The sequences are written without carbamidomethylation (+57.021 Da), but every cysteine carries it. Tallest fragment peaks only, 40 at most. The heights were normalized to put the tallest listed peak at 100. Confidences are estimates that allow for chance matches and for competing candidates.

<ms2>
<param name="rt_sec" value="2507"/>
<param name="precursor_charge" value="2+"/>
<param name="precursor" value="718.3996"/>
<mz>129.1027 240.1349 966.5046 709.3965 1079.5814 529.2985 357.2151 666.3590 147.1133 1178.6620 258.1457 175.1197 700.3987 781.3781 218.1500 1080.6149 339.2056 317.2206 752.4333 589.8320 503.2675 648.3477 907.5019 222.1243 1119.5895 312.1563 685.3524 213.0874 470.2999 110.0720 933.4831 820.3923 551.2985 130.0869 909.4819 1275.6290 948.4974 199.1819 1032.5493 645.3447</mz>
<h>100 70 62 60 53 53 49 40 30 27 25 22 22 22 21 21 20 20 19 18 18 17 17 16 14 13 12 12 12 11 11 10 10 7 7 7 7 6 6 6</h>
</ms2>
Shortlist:
* EKVLGKDHPDVAK - 0.99
Calculated mass: 1434.7831 Da; Matched intensity: 84%; Protein match: Kinesin light chain 1 (KLC1, Q07866); Species: Homo sapiens; Measured neutral mass: 1434.785 Da; Order not fixed by the main ion series: E1-K2, P9-D10
Peaks accounted for:
immonium H: 110.0720
y1-H2O: 129.1027
y1-NH3: 130.0869
y1: 147.1133
internal PD: 213.0874
y2: 218.1500
b2-H2O: 240.1349
b2: 258.1457
internal PDV: 312.1563
y3: 317.2206
b3-H2O: 339.2056
b3: 357.2151
b4: 470.2999
y5: 529.2985
b10-H2O^2+: 551.2985
y11^2+: 589.8320
b12^2+: 645.3447
y6-H2O: 648.3477
y6: 666.3590
parent-H2O^2+: 709.3965
b7-H2O: 752.4333
y7: 781.3781
b8: 907.5019
y8: 909.4819
y9-H2O: 948.4974
y9: 966.5046
y10: 1079.5814
b10: 1119.5895
y11: 1178.6620

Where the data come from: The sample material stems from Homo sapiens. Experimental condition: material: cell line; strain: PEO1. Proteins were digested with trypsin. Fragmentation was done with HCD.